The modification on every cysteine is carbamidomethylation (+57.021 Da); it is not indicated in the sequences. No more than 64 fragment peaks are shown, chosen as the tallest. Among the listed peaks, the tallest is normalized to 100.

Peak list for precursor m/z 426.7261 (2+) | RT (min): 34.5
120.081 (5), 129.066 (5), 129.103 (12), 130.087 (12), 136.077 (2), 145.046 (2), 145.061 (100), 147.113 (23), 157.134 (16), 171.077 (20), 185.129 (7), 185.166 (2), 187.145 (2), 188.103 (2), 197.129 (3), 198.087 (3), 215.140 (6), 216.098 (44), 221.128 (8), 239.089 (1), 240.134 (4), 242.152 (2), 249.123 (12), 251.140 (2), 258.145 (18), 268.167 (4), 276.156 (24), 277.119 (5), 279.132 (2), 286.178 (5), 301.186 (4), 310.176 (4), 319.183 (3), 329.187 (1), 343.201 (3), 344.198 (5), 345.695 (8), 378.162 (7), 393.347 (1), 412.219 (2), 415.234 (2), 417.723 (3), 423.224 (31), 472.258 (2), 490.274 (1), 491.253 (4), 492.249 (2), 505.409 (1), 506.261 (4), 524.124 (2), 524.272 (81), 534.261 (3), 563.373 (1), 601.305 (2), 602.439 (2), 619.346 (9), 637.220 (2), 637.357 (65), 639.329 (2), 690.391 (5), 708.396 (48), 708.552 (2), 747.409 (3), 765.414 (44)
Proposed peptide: SGALTFEK
Confidence: 0.99
Alternative assignments: none
PTMs: none; Theoretical neutral mass: 851.4389 Da; Matched intensity: 88%; Backbone bonds with an ion: 7 of 7; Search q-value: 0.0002; Species: Aspergillus oryzae; Measured neutral mass: 851.438 Da; Order not fixed by the main ion series: none
Ions assigned: 120.081: immonium F, 129.066: internal GA, 129.103: y1-H2O, 130.087: y1-NH3, 145.061: b2, 147.113: y1, 157.134: internal AL-CO, 185.129: internal AL, 187.145: internal LT-CO, 188.103: a3, 197.129: internal LT-H2O, 198.087: b3-H2O, 215.140: internal LT, 216.098: b3, 221.128: internal TF-CO, 242.152: internal GAL, 249.123: internal TF, 258.145: y2-H2O, 268.167: internal ALT-H2O, 276.156: y2, 277.119: internal FE, 286.178: internal ALT, 310.176: y5-H2O^2+, 319.183: y5^2+, 345.695: y6-H2O^2+, 412.219: b5-H2O, 417.723: precursor-H2O^2+, 423.224: y3, 491.253: internal LTFE, 506.261: y4-H2O, 524.272: y4, 619.346: y5-H2O, 637.357: y5, 708.396: y6, 747.409: y7-H2O, 765.414: y7

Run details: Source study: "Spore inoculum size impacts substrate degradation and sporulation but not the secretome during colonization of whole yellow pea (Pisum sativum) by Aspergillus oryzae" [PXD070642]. Species in the dataset: Lathyrus oleraceus and Aspergillus oryzae RIB40. Sample conditions: material: aqueous extract of colonized pea; time: 7 days; medium: whole yellow pea (solid-state fermentation). The digestion used trypsin. Instrument of acquisition: Orbitrap Exploris 480.